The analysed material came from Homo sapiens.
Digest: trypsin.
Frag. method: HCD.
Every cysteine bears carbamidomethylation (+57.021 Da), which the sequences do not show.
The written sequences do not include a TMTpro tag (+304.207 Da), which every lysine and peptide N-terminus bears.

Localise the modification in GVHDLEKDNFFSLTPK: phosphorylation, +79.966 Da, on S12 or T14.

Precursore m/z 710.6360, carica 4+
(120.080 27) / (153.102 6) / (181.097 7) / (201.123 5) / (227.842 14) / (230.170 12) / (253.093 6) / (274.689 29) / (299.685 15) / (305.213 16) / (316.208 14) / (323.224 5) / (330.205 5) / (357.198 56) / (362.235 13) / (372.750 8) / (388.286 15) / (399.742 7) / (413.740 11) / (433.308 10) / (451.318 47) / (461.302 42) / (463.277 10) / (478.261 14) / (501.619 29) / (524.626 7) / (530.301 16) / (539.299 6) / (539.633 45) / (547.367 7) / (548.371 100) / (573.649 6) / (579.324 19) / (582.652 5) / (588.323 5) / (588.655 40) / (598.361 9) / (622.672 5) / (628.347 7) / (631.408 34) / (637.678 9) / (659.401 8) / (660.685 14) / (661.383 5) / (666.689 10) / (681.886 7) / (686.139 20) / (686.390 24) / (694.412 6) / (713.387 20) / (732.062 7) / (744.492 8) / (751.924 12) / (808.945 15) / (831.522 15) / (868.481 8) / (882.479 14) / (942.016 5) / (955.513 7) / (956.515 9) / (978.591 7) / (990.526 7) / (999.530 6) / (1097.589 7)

The modification must be on T14, not on S12, to fit b(12)^3+ at 666.689 and b(12)^2+ at 999.530. Site assignment: T14 (GVHDLEKDNFFSLT[Phospho]PK).

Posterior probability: 99%
Peak identities: y(2) (548.371), b(4)^2+ (357.198), y(1) (451.318), b(9)^3+ (539.633), b(2) (461.302), b(10)^3+ (588.655), y(3)-98 (631.408), b(8)^3+ (501.619), y(2)^2+ (274.689), imm. F (120.080), p-98^4+ 13C (686.390), b(4) (713.387), p-98^4+ (686.139), cleaved tag (305.213), b(3)^2+ (299.685), b(9)^2+ (808.945), y(5)-98 (831.522), b(10)^2+ (882.479), b(6)^2+ (478.261), y(3)-98^2+ (316.208), b(1) (362.235), b(8)^2+ (751.924), b(5)^2+ (413.740), b(12)^3+ (666.689), a(2) (433.308), b(7)^3+ (463.277), b(3) (598.361), b(11)^3+ (637.678), y(4)-98 (744.492), y(4)-98^2+ (372.750), y(6)-98 (978.591), b(6) (955.513), b(12)-18^2+ (990.526), b(14)-98^2+ (1097.589), b(7)^2+ (694.412), int HD (253.093), b(12)^2+ (999.530), int SL (201.123)